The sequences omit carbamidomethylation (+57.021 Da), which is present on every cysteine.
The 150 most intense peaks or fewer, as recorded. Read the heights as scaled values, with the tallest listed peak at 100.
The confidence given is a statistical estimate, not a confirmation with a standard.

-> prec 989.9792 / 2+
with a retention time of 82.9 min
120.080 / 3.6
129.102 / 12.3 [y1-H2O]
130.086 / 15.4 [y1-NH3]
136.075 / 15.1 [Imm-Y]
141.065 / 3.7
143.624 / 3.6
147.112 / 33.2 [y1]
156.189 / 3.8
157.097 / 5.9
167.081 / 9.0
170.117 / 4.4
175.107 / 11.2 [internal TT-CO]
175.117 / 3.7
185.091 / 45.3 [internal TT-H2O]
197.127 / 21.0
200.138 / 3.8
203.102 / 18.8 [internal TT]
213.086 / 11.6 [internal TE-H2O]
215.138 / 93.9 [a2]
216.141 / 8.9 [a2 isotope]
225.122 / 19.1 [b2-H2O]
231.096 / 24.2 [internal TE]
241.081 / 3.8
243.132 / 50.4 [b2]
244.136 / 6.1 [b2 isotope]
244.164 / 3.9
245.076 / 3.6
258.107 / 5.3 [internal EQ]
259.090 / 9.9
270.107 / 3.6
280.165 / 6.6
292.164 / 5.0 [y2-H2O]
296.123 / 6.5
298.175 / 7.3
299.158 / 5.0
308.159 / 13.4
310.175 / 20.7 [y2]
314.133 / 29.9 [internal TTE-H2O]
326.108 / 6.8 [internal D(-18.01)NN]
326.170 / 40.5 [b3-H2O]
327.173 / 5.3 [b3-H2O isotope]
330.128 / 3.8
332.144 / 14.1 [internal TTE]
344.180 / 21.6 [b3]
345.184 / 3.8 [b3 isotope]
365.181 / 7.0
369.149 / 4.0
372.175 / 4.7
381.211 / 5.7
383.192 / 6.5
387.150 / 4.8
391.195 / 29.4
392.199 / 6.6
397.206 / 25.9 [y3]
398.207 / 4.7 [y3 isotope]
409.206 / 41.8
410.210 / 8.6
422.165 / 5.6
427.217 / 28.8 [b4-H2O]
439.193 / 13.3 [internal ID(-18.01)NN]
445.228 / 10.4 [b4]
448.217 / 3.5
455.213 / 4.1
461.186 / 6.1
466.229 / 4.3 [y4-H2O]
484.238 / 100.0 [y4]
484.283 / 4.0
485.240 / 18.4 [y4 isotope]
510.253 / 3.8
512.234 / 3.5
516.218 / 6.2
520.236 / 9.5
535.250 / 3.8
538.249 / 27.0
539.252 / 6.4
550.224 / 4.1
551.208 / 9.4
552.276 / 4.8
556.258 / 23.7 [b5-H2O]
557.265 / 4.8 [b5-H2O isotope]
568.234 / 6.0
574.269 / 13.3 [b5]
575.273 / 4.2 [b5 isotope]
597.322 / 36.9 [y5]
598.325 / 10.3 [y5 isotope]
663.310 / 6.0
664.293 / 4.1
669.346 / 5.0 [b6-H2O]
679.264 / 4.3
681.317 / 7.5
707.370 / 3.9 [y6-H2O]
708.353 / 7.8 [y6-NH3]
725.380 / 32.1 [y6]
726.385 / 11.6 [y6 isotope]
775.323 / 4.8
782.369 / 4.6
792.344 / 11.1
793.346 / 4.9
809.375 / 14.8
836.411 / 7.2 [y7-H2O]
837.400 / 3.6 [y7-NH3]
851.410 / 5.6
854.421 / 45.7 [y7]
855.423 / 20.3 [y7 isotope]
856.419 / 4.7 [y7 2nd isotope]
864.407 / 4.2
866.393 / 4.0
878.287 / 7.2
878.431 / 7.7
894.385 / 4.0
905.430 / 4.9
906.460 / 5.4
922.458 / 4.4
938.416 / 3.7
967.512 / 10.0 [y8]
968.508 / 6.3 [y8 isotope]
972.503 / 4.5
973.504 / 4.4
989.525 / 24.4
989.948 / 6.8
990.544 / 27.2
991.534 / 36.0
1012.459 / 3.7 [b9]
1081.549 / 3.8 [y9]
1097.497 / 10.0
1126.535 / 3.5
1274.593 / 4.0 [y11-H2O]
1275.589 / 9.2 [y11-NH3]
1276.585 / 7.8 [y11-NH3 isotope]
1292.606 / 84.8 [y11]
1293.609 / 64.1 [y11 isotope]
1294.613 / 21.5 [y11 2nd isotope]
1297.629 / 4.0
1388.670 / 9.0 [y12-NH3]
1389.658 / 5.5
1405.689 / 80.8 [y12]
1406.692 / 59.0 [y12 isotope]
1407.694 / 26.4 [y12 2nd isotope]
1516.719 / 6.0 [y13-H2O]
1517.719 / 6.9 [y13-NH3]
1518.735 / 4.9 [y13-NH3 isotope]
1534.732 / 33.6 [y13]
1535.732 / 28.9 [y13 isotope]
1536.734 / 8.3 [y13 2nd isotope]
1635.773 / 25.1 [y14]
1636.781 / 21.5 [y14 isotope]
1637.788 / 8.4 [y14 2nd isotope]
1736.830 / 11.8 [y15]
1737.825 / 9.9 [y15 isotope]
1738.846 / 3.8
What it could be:
#1 ELTTEID(-18.01)NNIEQISSYK	85%
PTMs: dehydration on D7
Formula: C85H135N21O33
Theoretical neutral mass: 1977.9531 Da
Matched intensity: 72%
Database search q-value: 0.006
Protein: Keratin, type I cytoskeletal 10 (KRT10, P13645)
Protein positions: 346-362
Protein's organism: Homo sapiens
Neutral mass: 1977.944 Da
Order not shown by the fragments: E1-L2, D7-N8

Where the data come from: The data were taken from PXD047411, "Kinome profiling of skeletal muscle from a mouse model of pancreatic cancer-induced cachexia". The origin of the sample is Mus musculus. Sample details: strain: C57BL/6J; material: quadriceps muscle; extract: multiplexed kinase inhibitor bead enrichment. Proteolysis: trypsin. Instrument: Q Exactive HF (fragmentation by HCD).